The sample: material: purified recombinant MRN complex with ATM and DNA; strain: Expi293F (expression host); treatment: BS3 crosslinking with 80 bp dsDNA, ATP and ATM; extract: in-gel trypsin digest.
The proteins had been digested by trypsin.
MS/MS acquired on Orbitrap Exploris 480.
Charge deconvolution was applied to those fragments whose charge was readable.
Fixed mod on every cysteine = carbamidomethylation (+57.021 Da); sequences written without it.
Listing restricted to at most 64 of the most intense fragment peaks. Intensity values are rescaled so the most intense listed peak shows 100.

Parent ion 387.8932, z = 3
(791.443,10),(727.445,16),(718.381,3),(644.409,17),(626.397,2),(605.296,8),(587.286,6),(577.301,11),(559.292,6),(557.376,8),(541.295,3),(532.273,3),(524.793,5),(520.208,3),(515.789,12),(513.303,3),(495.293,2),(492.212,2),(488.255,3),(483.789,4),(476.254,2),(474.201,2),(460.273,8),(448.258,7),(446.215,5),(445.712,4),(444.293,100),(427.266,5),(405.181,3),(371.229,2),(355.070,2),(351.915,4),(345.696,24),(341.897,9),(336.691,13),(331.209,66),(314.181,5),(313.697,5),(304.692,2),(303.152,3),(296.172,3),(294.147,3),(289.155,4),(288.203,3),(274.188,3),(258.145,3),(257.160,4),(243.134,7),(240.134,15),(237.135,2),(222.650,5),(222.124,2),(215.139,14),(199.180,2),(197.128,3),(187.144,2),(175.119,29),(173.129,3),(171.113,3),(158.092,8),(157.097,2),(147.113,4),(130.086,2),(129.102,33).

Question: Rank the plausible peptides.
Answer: IEKM(ox)SILGVR, probability 99%

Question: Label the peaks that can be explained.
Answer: {"129.102": "internal GV-CO", "157.097": "internal GV", "158.092": "y1-NH3", "171.113": "internal LG", "175.119": "y1", "215.139": "a2", "222.650": "y4++", "240.134": "internal EK-H2O", "243.134": "b2", "257.160": "y2-NH3", "258.145": "internal EK", "274.188": "y2", "294.147": "b5-H2O++", "303.152": "b5++", "314.181": "y3-NH3", "331.209": "y3", "371.229": "b3", "405.181": "internal EKM(ox)", "427.266": "y4-NH3", "444.293": "y4", "460.273": "y8++", "476.254": "internal KM(ox)SI", "492.212": "internal EKM(ox)S", "515.789": "y9-H2O++", "524.793": "y9++", "541.295": "b5-CH4SO", "557.376": "y5", "577.301": "a5", "587.286": "b5-H2O", "605.296": "b5", "626.397": "y6-H2O", "644.409": "y6", "718.381": "b6", "727.445": "y7-CH4SO", "791.443": "y7"}